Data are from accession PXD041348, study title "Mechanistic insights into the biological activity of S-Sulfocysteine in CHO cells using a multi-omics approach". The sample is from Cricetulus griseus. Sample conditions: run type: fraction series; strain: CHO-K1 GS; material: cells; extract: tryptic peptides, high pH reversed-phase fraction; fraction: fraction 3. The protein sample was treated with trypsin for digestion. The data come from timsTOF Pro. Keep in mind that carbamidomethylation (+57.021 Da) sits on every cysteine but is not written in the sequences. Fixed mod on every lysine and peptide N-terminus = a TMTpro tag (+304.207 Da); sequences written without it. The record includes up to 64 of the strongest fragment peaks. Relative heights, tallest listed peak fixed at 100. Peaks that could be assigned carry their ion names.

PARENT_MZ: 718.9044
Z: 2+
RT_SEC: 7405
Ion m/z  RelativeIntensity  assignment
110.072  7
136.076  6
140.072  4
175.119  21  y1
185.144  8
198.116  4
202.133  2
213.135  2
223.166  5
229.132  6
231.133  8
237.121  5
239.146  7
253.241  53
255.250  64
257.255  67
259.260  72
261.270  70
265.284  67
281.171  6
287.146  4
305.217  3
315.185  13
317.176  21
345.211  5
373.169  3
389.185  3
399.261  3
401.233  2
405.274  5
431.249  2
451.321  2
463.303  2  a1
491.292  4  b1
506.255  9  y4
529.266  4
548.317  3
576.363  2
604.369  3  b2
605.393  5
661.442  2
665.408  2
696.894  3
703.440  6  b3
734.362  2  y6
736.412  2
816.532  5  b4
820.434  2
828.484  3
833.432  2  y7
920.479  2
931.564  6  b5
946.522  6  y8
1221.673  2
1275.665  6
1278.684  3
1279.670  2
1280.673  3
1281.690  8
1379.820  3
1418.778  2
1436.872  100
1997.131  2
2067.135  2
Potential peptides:
- WLVLDTETR [90%]
Calculated monoisotopic mass: 1435.7996 Da
Neutral mass: 1435.794 Da
Stretches of unproven order: T6-T8